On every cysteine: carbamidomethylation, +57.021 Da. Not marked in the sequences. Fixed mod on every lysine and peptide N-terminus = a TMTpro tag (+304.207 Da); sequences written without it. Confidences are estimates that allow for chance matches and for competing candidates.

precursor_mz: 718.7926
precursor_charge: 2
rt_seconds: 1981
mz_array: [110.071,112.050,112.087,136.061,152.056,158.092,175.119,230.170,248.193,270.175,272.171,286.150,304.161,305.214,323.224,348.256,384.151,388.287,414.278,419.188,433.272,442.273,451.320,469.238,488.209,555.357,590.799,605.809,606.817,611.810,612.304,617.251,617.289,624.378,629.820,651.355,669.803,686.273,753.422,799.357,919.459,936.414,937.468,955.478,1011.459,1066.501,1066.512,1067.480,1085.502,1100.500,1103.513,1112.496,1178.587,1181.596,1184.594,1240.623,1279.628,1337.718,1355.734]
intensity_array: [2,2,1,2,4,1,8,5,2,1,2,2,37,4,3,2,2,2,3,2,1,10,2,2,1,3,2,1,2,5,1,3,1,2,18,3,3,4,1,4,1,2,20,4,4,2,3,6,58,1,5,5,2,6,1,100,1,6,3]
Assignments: 110.07 immonium H, 112.09 immonium R-NH3, 158.09 y1-NH3, 175.12 y1, 286.15 y2-H2O, 304.16 y2, 305.21 whole tag, 414.28 a1, 419.19 y3, 442.27 b1, 488.21 y4-H3PO4, 555.36 b2, 617.25 y5-H3PO4, 624.38 b3-H3PO4, 669.80 prec-H3PO4++, 753.42 b4-H3PO4
Hits:
1) HIS[Phospho]ES[Phospho]DER 0.99
Mods: phosphorylation on S3 and phosphorylation on S5
Protein's organism: Mus musculus
Residues whose order the peaks leave open: S3-S5

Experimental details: Sample organism: Mus musculus. Sample details: material: chondrocytes; extract: phosphopeptide enriched (Fe-NTA); fraction: 11. The protease used was trypsin. Spectra from Orbitrap Fusion Lumos.